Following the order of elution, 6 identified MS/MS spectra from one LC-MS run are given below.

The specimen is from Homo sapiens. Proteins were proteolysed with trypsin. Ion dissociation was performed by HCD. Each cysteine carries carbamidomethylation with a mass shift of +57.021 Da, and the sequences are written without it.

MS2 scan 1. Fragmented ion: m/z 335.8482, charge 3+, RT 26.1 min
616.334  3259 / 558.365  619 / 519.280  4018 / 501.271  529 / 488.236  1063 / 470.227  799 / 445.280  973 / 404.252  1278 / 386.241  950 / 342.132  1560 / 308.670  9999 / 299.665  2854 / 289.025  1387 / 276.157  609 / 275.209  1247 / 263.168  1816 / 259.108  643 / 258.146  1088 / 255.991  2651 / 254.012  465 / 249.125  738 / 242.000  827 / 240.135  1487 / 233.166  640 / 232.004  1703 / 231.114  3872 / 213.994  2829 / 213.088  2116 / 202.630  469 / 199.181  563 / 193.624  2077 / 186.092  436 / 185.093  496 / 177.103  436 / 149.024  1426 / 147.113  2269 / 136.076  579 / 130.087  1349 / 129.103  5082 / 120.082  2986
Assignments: 120.082 imm. F, 129.103 y1-H2O+, 130.087 y1-NH3+, 147.113 y1+, 185.093 PD-CO internal, 193.624 y3-H2O++, 202.630 y3++, 213.088 PD internal, 240.135 EK-H2O internal, 249.125 a2+, 258.146 EK internal, 259.108 b2-H2O+, 275.209 y2+, 299.665 y5-H2O++, 308.670 y5++, 342.132 PDE internal, 386.241 y3-H2O+, 404.252 y3+, 470.227 PDEK internal, 501.271 y4-H2O+, 519.280 y4+, 616.334 y5+
Proposed peptide: EFIPDEKK
Est. probability: 99%

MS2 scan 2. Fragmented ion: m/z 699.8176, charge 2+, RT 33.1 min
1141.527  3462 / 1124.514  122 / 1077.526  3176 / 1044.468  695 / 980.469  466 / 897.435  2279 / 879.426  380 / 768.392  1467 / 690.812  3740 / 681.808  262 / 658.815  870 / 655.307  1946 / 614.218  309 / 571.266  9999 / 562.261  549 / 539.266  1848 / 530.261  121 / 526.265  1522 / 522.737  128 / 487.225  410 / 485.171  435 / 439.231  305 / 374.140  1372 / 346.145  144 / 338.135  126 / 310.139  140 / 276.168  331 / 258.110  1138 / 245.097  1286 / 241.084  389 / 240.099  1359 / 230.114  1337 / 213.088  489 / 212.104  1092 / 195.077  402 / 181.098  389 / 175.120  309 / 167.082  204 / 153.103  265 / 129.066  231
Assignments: 175.120 y1+, 230.114 a2+, 240.099 b2-H2O+, 241.084 b2-NH3+, 245.097 PM[Oxidation] internal, 258.110 b2+, 276.168 y2+, 338.135 b3-NH3+, 374.140 EPM[Oxidation] internal, 439.231 y3+, 485.171 b4-NH3+, 487.225 PM[Oxidation]EL internal, 522.737 y8++, 526.265 y4+, 539.266 y9-CH4SO++, 562.261 y9-H2O++, 571.266 y9++, 614.218 b5-NH3+, 655.307 y5+, 690.812 p-H2O++, 768.392 y6+, 879.426 y7-H2O+, 897.435 y7+, 980.469 y8-CH4SO+, 1044.468 y8+, 1077.526 y9-CH4SO+, 1141.527 y9+
Proposed peptide: QEPM[Oxidation]ELESYTR
Est. probability: 99%

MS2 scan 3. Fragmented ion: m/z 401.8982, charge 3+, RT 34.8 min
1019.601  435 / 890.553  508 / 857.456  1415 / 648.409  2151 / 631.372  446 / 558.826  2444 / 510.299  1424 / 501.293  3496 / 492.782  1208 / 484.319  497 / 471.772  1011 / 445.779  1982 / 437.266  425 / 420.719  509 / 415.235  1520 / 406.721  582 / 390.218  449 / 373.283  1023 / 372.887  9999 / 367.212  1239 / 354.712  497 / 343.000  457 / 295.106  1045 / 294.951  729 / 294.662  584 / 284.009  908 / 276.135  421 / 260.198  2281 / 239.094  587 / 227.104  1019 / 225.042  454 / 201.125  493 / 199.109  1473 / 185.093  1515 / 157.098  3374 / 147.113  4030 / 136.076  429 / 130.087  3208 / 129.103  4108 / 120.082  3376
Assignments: 120.082 imm. F, 129.103 y1-H2O+, 130.087 y1-NH3+, 147.113 y1+, 157.098 a2+, 185.093 b2+, 199.109 PE-CO internal, 227.104 PE internal, 260.198 y2+, 276.135 FQ internal, 372.887 y9+++, 373.283 y3+, 437.266 y7-NH3++, 445.779 y7++, 484.319 y4-NH3+, 501.293 y8-H2O++, 510.299 y8++, 558.826 y9++, 648.409 y5+, 890.553 y7+, 1019.601 y8+
Proposed peptide: SPENKFQIIK
Est. probability: 99%

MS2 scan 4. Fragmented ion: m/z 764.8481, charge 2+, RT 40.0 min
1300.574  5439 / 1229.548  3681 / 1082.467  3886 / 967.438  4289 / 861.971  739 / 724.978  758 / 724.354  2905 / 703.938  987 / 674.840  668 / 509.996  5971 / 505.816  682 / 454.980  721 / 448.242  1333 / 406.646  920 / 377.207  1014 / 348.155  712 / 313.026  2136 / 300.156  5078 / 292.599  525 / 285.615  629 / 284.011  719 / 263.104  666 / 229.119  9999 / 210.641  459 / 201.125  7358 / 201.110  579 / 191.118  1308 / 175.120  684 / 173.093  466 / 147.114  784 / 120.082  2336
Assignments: 120.082 imm. F, 147.114 y1+, 173.093 AT internal, 201.125 a2+, 229.119 b2+, 263.104 FD internal, 300.156 b3+, 348.155 EAF internal, 377.207 y3+, 448.242 y4+, 724.354 y6+, 967.438 y8+, 1082.467 y9+, 1229.548 y10+, 1300.574 y11+
Proposed peptide: VEAFDNEFEATQ[Deamidated]K
Est. probability: 99%

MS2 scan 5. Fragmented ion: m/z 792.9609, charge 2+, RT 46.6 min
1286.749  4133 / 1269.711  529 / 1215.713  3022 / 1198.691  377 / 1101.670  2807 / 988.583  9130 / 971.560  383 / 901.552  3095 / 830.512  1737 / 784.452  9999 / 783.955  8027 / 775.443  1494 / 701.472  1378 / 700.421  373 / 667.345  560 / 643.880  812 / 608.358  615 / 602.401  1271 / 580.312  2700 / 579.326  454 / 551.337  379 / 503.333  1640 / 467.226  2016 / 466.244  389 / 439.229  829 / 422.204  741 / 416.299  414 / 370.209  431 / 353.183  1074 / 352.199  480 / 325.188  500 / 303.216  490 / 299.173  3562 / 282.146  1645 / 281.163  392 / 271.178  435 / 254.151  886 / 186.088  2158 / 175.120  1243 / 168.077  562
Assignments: 168.077 b2-H2O+, 175.120 y1+, 186.088 b2+, 271.178 a3+, 281.163 b3-H2O+, 282.146 b3-NH3+, 299.173 b3+, 303.216 y2+, 352.199 b4-H2O+, 353.183 b4-NH3+, 370.209 b4+, 416.299 y3+, 466.244 b5-H2O+, 467.226 b5-NH3+, 503.333 y4+, 551.337 y10++, 579.326 b6-H2O+, 580.312 b6-NH3+, 602.401 y5+, 608.358 y11++, 643.880 y12++, 667.345 b7-NH3+, 700.421 y13++, 701.472 y6+, 783.955 p-H2O++, 784.452 p-NH3++, 830.512 y7+, 901.552 y8+, 971.560 y9-NH3+, 988.583 y9+, 1101.670 y10+, 1198.691 y11-NH3+, 1215.713 y11+, 1269.711 y12-NH3+, 1286.749 y12+
Proposed peptide: QGIANLSAEVVSLKR
Est. probability: 99%

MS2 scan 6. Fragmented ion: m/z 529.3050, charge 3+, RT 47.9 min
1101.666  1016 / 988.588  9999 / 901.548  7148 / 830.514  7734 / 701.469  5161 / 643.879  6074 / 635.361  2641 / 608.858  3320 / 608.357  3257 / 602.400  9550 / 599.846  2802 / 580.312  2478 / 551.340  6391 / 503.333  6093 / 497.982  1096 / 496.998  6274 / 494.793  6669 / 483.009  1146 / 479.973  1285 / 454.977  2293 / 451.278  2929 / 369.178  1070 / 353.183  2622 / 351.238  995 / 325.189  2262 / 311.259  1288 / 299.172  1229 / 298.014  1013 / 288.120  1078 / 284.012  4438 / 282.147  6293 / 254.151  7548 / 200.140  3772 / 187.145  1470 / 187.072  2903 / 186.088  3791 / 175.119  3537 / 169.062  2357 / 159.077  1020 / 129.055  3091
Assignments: 159.077 a2+, 169.062 b2-H2O+, 175.119 y1+, 186.088 AN internal, 187.072 b2+, 200.140 y3-NH3++, 282.147 b3-H2O+, 288.120 SAE internal, 299.172 IAN internal, 351.238 y6++, 353.183 b4-H2O+, 451.278 y8++, 494.793 y9++, 503.333 y4+, 551.340 y10++, 580.312 b6-H2O+, 599.846 y11-NH3++, 602.400 y5+, 608.357 y11++, 608.858 y11++ M+1, 635.361 y12-NH3++, 643.879 y12++, 701.469 y6+, 830.514 y7+, 901.548 y8+, 988.588 y9+, 1101.666 y10+
Proposed peptide: Q[Deamidated]GIANLSAEVVSLKR
Est. probability: 95%